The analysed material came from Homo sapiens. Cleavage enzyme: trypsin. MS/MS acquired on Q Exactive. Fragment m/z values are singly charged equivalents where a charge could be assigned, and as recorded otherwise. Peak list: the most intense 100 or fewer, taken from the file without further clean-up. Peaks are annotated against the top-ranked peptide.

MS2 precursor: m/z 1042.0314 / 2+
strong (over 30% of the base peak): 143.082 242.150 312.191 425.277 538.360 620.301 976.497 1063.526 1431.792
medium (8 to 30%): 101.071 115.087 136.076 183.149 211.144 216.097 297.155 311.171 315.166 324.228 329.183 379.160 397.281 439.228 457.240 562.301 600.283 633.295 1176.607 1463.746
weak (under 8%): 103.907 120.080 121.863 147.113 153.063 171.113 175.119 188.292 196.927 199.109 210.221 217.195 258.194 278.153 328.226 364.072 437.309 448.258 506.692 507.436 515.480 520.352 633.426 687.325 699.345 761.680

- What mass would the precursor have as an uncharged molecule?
  That works out to 2082.048 Da: (m/z − 1.00728) × 2.

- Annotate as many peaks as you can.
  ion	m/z
y1 +K	147.113
y2 +M	278.153
y4 +AV	448.258
y5 +N	562.301
y9	976.497
y10 +S	1063.526
y11 +L	1176.607
y14 +SSL	1463.746
b1 +(carb)-V	143.082
b2 +V	242.150
b3 +S	329.183
b4 +Q	457.240
b5 +Y	620.301
b3-H2O	311.171
b4-H2O	439.228
a1	115.087
int. AV	171.113
int. SQ	216.097
int. VSQ-H2O	297.155
int. VSQ	315.166
int. SQY	379.160
int. PMSVNA	600.283
immonium Q	101.071
immonium Y	136.076

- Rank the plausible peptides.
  {"(carb)-VVSQYSSLLSPMSVNAVMK": "90%"}